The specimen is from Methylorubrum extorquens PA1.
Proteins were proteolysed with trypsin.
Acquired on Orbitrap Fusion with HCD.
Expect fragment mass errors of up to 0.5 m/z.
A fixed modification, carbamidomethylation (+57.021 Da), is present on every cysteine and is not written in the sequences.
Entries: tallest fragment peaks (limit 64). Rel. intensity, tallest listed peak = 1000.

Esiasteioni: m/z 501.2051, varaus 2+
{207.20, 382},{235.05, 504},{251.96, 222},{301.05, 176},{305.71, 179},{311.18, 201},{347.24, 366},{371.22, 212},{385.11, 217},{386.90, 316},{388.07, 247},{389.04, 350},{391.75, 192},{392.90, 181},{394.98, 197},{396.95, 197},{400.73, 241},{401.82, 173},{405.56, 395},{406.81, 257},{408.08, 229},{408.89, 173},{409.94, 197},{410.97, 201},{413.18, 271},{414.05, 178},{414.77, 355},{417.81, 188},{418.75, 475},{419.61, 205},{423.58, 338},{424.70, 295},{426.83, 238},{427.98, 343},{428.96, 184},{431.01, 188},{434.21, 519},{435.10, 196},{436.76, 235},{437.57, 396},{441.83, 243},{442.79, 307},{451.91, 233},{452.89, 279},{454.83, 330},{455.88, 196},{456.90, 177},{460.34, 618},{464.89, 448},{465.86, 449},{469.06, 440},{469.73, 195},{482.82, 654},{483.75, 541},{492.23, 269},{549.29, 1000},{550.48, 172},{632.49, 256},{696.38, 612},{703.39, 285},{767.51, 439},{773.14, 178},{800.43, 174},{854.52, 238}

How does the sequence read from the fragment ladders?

The neutral mass is 1000.396 Da for the 2+ precursor at m/z 501.2051.

Reading from the C-terminal end, the y series starts at water plus a proton (19.018):
y? 347.24: +328.22 = an unassigned stretch
y? 434.21: +86.97 = S
y? 549.29: +115.08 = D
y? 696.38: +147.09 = maybe F, or M(+15.99)
y? 767.51: +71.13 = A
y? 854.52: +87.01 = S
Remaining mass between the last y ion and MH+: 146.88 = maybe F, or M(+15.99)

Sequence with mass gaps: <gap 146.88>SA<gap 147.09>DS<gap 328.22>.

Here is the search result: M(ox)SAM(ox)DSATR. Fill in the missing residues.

146.88 = M(ox) (calculated 147.035)
147.09 = M(ox) (calculated 147.035)
328.22 = ATR (calculated 328.186)
Its calculated mass is 1000.395 Da, and the precursor gives 1000.396.

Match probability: 0.99
Peak identities: 549.29 = y5; 696.38 = y6; 434.21 = y4; 235.05 = b2; 767.51 = y7; 207.20 = a2; 347.24 = y3; 427.98 = y8++; 492.23 = precursor-H2O++; 854.52 = y8; 550.48 = y5 M+1